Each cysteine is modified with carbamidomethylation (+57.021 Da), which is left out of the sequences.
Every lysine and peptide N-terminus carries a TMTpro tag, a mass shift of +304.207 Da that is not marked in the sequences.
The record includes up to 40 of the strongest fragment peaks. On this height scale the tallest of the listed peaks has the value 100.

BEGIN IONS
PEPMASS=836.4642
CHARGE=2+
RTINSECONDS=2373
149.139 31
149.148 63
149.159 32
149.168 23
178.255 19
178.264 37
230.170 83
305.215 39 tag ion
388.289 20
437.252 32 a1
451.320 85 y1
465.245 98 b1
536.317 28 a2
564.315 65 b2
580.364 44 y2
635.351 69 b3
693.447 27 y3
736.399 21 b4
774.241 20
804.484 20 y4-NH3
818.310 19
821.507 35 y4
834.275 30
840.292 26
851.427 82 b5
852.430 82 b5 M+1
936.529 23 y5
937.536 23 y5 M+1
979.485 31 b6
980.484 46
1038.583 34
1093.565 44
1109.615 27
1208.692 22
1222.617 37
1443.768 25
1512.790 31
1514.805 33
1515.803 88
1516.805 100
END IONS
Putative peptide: CVATDQLEK 99%
Monoisotopic mass: 1670.9159 Da; Intensity explained: 47%; Backbone bonds with an ion: 8 of 8; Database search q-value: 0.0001; Neutral mass: 1670.914 Da; Order taken from the database: none

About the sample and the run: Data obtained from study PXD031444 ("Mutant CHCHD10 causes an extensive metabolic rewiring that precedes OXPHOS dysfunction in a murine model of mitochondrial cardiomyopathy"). Species sampled: Mus musculus. Sample details: material: heart. For digestion, trypsin was used. Measured on Orbitrap Fusion Lumos (HCD).